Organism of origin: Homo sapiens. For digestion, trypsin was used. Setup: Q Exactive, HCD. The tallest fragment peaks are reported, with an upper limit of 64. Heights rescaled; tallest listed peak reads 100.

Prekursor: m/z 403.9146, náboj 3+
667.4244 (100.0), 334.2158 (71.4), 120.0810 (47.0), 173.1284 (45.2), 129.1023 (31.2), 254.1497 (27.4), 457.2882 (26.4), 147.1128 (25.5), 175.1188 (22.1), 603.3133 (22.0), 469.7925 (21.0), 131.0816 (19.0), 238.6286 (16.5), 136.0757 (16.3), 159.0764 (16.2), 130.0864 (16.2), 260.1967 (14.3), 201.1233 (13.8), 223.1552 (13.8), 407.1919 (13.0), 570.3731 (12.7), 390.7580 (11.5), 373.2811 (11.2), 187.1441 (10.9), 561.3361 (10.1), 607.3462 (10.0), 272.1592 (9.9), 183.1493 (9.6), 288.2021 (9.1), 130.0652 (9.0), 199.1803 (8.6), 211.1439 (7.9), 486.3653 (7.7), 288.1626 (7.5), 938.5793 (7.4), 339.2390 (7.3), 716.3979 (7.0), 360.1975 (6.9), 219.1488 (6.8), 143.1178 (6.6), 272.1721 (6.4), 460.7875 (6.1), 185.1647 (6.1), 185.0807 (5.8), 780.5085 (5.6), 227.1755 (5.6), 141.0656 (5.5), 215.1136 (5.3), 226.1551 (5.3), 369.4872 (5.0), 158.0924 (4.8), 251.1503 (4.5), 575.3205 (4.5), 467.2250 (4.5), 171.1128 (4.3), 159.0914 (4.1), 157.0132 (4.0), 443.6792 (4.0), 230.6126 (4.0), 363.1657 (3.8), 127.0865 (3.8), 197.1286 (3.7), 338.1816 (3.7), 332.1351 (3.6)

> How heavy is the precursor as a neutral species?
From (m/z − 1.00728) × 3 we get 1208.722 Da.

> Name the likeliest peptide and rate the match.
ASLGTLPLGKPR
Confidence in the match: 99%

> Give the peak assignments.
{"131.0816": "a_2", "141.0656": "b_2-H2O", "143.1178": "int LG-CO", "158.0924": "y_1-NH3", "159.0764": "b_2", "171.1128": "int LG", "173.1284": "int SL-CO", "175.1188": "y_1", "183.1493": "int LP-CO", "201.1233": "int SL", "211.1439": "int LP", "226.1551": "int KP", "254.1497": "b_3-H2O", "272.1592": "b_3", "272.1721": "y_2", "334.2158": "y_6 2+", "390.7580": "y_7 2+", "457.2882": "y_4", "561.3361": "y_11-NH3 2+", "570.3731": "y_5", "667.4244": "y_6", "780.5085": "y_7"}

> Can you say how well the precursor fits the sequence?
Calculation gives m/z 403.9153, hence an error of -1.8 ppm.

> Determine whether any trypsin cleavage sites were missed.
No, none.

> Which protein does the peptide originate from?
Triple functional domain protein (TRIO, O75962), residues 2439 to 2450.

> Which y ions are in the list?
y1, y2, y4, y5, y6 and y7.